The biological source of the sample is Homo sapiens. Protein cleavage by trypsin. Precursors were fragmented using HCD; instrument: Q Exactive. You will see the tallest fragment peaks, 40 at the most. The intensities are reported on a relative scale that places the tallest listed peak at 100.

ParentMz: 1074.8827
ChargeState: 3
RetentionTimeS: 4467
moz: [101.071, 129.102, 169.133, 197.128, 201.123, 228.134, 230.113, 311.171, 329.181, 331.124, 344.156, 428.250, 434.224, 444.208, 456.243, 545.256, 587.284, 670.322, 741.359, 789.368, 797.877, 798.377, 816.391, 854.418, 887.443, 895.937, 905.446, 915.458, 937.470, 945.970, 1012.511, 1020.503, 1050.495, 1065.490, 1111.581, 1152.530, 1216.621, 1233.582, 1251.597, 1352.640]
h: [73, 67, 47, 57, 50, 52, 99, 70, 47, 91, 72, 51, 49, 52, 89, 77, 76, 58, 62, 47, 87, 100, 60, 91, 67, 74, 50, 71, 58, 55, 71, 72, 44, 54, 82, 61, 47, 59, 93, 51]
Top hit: SDQLTPHSQASVTQNITVVPVPSTGLMTAGVS
Confidence: 90%
Mods: none | Error: +0.8 ppm | Intensity explained: 76% | Cleavages seen: 12 of 31 | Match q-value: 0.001 | Protein match: Zinc finger protein 384 (ZNF384, Q8TF68) | Protein positions: 73-104 | Observed mass: 3221.626 Da | Cleavage: one end was not made by the enzyme | Order taken from the database: S1-Q3, P6-A10, Q14-N15, T17-V19, P20-V21, P22-M27, T28-S32
Assignments: 101.071 is imm Q, 169.133 is int. VP-CO, 197.128 is int. VP, 201.123 is int. VT, 228.134 is int. NI, 230.113 is int. TQ, 311.171 is int. VTQ-H2O, 329.181 is int. VTQ, 331.124 is b3, 344.156 is int. TQN, 428.250 is int. NITV, 434.224 is y5, 444.208 is b4, 456.243 is int. PSTGL, 545.256 is b5, 587.284 is int. PSTGLM, 789.368 is b15-NH3++, 797.877 is b15++, 798.377 is b15++ 13C, 854.418 is b16++, 895.937 is b17-H2O++, 905.446 is y10-H2O, 945.970 is b18-NH3++, 1020.503 is y11, 1065.490 is b10, 1152.530 is b11, 1216.621 is y13, 1233.582 is b12-H2O, 1251.597 is b12, 1352.640 is b13